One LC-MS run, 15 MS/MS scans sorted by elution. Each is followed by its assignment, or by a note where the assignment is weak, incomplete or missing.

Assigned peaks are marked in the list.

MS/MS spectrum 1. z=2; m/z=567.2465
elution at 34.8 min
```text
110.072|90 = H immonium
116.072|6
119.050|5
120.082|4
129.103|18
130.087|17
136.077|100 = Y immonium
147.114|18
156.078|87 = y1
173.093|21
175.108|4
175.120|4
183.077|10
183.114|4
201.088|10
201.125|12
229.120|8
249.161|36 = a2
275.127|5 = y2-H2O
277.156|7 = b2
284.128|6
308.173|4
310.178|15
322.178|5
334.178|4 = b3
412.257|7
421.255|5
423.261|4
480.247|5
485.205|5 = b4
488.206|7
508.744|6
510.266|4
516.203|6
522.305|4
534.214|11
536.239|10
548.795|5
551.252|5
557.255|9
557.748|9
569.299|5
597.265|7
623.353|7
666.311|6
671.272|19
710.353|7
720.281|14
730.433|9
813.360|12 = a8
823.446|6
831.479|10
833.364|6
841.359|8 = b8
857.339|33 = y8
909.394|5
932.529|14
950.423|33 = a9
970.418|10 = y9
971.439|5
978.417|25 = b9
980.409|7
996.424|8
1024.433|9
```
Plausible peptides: {"YLGEPGMAHH with a sodium ion in place of a proton (+21.982 Da) (unlocalised)": "good"}

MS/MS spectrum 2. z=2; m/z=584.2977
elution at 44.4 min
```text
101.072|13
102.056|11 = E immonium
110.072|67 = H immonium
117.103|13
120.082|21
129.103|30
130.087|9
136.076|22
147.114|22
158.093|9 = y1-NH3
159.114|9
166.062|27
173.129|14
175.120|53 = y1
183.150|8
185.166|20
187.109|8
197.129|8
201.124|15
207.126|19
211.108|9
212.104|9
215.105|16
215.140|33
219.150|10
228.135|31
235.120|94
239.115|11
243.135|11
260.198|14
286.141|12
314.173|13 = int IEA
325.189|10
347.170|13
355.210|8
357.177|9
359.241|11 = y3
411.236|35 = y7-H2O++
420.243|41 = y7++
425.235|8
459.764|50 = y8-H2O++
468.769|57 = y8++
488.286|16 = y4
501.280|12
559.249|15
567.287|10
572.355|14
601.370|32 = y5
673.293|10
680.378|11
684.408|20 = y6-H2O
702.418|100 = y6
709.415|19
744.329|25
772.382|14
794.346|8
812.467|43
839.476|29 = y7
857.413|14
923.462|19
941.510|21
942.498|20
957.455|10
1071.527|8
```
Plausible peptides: {"DDPHTIEALR with an M+1 precursor": "firm"}
Molecular formula: C49H79N15O18 | Matched intensity: 40% | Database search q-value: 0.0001

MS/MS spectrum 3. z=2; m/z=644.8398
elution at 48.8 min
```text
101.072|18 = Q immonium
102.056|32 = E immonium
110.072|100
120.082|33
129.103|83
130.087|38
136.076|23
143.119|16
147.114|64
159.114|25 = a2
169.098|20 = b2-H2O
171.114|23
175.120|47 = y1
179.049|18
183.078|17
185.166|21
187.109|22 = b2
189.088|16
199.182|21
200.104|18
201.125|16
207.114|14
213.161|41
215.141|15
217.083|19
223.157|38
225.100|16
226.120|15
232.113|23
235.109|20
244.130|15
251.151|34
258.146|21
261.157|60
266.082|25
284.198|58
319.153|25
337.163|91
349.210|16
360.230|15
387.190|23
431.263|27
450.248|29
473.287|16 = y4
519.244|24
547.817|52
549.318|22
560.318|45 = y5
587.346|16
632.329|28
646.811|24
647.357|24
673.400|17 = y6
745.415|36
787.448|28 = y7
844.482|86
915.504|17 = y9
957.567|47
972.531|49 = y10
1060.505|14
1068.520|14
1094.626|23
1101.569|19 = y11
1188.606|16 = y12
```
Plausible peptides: {"VSEGGANLSIGQR with an M+1 precursor": "firm"}
Molecular formula: C52H90N18O20 | Matched intensity: 19% | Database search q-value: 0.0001

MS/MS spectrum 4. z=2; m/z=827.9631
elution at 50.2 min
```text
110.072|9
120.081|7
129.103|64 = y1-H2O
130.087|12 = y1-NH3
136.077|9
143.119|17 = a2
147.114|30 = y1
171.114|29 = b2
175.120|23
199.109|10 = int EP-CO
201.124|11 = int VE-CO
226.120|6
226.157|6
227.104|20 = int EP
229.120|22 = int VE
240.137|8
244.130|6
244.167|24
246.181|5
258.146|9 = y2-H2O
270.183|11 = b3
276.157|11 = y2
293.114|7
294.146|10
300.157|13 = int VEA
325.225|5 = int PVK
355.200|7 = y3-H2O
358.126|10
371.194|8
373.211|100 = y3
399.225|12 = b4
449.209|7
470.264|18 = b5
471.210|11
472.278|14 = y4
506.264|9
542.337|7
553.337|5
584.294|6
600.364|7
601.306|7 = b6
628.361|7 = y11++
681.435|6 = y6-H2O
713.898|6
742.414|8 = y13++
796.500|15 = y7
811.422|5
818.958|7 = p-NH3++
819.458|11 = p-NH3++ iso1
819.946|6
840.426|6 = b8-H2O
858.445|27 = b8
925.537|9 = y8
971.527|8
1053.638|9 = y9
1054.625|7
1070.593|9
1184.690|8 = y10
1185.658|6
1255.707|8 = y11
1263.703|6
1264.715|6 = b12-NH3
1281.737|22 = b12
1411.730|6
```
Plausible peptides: {"AVVEAMKEPVKVPEK with an M+1 precursor": "good"}
Molecular formula: C74H128N18O22S | Matched intensity: 70% | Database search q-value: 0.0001

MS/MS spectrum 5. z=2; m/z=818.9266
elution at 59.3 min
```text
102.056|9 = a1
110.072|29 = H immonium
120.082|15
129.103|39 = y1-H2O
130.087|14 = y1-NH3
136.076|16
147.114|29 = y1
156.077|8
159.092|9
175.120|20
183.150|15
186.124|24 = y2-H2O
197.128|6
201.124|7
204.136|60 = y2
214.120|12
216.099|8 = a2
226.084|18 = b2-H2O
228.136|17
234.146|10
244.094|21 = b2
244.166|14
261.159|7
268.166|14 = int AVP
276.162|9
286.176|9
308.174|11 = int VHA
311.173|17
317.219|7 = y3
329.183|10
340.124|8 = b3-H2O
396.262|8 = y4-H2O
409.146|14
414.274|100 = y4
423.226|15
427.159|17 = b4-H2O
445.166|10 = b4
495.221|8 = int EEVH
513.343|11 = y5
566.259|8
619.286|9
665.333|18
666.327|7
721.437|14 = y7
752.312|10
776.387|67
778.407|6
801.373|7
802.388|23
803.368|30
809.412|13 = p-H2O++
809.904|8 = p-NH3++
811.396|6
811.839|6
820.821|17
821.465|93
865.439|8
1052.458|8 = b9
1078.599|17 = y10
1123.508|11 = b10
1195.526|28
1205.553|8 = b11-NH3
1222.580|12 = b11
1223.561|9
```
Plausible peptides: {"ENNSIEEVHAVPIGK with an M+1 precursor": "firm"}
Molecular formula: C70H114N20O25 | Matched intensity: 48% | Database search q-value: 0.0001

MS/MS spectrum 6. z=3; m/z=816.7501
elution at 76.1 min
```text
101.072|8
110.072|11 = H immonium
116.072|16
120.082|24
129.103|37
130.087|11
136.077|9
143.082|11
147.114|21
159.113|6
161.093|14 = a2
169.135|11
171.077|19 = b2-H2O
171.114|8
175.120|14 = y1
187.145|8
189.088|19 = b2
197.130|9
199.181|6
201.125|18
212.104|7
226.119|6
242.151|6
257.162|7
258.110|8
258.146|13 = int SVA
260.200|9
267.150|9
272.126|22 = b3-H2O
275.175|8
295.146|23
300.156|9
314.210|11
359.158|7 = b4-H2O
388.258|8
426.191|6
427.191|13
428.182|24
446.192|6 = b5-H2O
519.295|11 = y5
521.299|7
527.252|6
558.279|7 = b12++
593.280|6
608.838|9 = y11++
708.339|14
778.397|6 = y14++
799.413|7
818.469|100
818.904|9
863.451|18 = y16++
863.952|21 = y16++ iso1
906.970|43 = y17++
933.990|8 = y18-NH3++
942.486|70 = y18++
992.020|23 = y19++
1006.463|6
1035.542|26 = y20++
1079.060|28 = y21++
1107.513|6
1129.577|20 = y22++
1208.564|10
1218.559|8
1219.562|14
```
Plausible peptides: {"STTSSVASGLSHDREVIAESSIGR with an M+2 precursor": "firm"}
Molecular formula: C99H168N32O40 | Matched intensity: 43% | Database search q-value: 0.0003

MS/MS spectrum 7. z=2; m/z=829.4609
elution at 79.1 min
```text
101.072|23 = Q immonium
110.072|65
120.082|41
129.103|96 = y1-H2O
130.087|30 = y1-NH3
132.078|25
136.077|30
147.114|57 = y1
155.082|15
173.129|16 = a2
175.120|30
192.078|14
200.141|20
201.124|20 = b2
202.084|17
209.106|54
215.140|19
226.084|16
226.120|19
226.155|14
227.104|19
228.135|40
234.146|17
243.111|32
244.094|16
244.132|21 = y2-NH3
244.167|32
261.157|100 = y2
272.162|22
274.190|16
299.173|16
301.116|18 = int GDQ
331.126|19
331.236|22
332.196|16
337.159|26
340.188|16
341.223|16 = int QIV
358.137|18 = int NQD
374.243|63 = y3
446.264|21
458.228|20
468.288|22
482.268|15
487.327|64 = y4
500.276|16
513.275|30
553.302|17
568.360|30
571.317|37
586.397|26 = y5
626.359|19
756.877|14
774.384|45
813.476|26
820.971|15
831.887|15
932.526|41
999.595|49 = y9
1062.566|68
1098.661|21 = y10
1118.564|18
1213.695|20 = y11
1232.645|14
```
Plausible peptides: {"LSNQDVGDQIVIINK with an M+2 precursor": "firm"}
Molecular formula: C71H122N20O25 | Matched intensity: 36% | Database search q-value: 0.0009

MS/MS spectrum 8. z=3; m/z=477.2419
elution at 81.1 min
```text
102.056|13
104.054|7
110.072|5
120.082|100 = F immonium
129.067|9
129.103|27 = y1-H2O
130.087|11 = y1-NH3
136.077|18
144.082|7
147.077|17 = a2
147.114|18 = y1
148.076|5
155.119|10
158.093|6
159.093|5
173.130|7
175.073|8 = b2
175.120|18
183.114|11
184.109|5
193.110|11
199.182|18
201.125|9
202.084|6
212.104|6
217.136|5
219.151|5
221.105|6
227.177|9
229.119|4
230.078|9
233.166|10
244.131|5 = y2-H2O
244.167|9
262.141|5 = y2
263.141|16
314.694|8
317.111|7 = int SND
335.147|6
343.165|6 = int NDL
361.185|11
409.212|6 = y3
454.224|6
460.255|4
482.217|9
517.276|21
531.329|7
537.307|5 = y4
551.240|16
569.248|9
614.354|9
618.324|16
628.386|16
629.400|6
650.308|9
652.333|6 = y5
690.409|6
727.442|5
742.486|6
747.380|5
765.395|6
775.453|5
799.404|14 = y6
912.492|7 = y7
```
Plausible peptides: {"SSNDLIFDKFDK with an M+1 precursor": "firm"}
Molecular formula: C64H97N15O22 | Matched intensity: 36% | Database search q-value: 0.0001

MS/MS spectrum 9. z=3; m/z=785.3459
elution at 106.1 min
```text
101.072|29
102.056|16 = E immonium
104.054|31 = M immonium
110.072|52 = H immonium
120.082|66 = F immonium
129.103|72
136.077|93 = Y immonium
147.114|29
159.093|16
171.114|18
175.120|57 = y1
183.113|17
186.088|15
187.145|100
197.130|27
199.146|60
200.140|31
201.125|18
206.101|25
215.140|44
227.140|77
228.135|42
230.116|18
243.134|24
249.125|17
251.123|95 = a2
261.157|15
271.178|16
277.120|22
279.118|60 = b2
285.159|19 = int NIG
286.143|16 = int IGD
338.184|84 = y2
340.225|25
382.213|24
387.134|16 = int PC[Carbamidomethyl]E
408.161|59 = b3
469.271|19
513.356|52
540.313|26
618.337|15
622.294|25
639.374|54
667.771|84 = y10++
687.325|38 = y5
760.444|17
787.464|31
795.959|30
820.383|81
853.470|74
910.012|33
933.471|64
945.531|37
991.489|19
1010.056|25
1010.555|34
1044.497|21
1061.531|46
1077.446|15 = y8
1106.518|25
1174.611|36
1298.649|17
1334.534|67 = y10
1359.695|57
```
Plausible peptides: {"MFEINIGDVPC[Carbamidomethyl]EC[Carbamidomethyl]TPHDYR with an M+1 precursor": "good"}
Molecular formula: C100H149N27O33S3 | Matched intensity: 35% | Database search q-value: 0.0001

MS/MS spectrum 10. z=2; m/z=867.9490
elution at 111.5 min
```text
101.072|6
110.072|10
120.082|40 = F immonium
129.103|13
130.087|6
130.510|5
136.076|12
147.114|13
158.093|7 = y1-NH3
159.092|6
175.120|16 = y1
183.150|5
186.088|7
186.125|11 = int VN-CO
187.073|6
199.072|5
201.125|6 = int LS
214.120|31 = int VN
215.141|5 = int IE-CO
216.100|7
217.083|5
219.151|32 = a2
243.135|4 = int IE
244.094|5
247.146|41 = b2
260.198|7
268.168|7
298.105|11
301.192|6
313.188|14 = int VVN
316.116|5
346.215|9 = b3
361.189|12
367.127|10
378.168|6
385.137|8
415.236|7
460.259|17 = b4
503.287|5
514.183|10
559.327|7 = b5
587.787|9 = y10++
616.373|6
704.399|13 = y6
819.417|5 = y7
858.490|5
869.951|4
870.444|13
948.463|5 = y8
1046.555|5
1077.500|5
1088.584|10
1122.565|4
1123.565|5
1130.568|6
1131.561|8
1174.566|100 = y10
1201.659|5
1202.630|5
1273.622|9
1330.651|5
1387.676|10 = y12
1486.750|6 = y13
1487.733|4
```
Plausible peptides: {"FVVNVPEEDLSSIER with an M+2 precursor": "firm"}
Molecular formula: C76H121N19O27 | Matched intensity: 56% | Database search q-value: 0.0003

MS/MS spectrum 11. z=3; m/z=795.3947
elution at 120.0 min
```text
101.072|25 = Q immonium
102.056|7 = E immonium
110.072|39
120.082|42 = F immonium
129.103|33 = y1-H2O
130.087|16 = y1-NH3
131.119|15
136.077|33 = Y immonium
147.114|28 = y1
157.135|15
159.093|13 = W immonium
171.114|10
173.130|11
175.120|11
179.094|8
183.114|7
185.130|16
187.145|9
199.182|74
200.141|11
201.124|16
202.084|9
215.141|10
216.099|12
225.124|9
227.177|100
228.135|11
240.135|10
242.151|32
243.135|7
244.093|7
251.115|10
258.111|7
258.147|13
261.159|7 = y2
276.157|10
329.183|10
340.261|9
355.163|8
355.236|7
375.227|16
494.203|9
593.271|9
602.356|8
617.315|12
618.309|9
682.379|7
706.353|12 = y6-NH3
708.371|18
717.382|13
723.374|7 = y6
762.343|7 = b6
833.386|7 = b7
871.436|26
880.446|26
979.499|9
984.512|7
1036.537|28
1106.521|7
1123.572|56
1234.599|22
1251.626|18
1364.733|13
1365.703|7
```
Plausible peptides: {"SERYPEAAQNVNWLVDTFNK with an M+3 precursor": "tentative", "LSQFYLQDQSNHSFSQDIVK": "speculative", "SERYPEAAQN[Deamidated]VNWLVDTFNK with an M+2 precursor": "speculative"}

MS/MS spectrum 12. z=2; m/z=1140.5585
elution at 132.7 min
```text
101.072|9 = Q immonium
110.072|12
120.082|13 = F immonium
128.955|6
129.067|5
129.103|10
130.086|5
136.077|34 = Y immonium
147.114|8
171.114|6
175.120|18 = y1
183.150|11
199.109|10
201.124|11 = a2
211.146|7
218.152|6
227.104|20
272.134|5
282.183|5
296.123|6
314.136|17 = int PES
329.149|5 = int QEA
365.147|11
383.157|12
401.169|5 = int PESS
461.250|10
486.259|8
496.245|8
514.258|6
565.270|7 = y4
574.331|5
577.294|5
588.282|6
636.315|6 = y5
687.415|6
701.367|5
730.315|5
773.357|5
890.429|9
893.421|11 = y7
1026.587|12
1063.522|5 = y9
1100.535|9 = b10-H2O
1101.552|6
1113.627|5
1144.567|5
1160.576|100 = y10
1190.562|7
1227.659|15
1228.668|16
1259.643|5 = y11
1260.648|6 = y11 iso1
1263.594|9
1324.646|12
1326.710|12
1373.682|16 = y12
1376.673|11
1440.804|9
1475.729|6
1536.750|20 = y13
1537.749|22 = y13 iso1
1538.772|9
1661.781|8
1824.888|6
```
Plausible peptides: {"DLPESSIYNVPGIQEAFNER with an M+2 precursor": "good"}
Molecular formula: C100H152N26O35 | Matched intensity: 46% | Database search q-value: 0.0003

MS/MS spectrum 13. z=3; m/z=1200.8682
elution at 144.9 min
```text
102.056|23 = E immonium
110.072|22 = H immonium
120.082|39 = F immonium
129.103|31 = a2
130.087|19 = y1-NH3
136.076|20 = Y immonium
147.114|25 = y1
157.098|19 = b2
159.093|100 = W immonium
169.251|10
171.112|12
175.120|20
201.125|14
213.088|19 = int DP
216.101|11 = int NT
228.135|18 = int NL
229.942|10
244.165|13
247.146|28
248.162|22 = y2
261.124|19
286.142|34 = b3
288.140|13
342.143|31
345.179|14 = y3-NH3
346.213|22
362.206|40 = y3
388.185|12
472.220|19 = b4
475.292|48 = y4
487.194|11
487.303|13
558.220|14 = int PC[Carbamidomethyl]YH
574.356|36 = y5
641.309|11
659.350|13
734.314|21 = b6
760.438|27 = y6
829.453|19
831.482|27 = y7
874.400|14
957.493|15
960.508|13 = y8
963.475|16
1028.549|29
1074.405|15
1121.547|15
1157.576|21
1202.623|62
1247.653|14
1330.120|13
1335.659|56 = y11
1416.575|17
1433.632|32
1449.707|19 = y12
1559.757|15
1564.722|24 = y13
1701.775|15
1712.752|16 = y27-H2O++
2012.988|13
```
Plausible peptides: {"VGEWFDPC[Carbamidomethyl]YHQLC[Carbamidomethyl]DNLDNPDYEAWVINTK with an M+2 precursor": "tentative", "VGEWFDPC[Carbamidomethyl]YHQLC[Carbamidomethyl]DN[Deamidated]LDNPDYEAWVINTK with an M+1 precursor": "tentative", "VGEWFDPC[Carbamidomethyl]YHQ[Deamidated]LC[Carbamidomethyl]DNLDNPDYEAWVINTK with an M+1 precursor": "speculative"}
The extra dalton could be deamidation or an isotope peak.

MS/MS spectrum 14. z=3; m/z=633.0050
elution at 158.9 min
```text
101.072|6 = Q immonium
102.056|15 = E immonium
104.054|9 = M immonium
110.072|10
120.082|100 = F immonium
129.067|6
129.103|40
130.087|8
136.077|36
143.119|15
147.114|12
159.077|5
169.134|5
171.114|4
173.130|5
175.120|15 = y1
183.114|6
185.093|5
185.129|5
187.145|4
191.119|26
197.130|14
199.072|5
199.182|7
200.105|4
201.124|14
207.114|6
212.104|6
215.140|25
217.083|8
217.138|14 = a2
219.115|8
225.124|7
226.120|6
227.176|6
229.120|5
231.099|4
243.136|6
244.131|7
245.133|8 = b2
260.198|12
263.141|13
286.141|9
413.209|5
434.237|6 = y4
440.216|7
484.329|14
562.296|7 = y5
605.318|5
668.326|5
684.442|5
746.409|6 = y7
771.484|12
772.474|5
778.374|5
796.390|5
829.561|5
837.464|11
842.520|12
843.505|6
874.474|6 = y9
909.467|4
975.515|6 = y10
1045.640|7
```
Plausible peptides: {"MLSFLTEVTGAIAQTSAR with an M+1 precursor": "fair"}

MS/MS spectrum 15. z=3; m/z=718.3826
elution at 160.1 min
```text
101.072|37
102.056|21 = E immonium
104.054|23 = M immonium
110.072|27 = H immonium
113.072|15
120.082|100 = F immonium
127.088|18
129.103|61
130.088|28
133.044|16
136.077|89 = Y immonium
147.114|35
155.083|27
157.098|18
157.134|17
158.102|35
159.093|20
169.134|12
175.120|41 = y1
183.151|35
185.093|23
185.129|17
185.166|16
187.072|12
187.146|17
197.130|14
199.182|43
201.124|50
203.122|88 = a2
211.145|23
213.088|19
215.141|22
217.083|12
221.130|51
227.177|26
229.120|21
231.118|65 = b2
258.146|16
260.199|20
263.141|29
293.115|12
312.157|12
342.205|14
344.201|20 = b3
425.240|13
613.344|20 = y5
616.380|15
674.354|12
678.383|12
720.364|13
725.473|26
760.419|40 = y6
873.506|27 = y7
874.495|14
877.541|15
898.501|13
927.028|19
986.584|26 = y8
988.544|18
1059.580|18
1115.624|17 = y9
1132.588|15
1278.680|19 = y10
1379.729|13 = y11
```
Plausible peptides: {"MVILADETYELLFSHTLR with an M+2 precursor": "firm"}
Molecular formula: C98H155N23O29S | Matched intensity: 38% | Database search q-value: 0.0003

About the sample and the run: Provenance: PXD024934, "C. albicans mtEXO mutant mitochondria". Species: Candida albicans. The study examines how loss of the main mitochondrial RNA-degrading complex (mtEXO) changes the mitochondrial proteome of Candida albicans. Proteins from mitochondria isolated from mutant and control strains were compared by LC-MS/MS. Recorded for this sample: material: isolated mitochondria; extract: FASP trypsin digest. Proteins were subjected to digestion with trypsin. Peptides were fragmented with HCD and the spectra were recorded on LTQ Orbitrap Elite.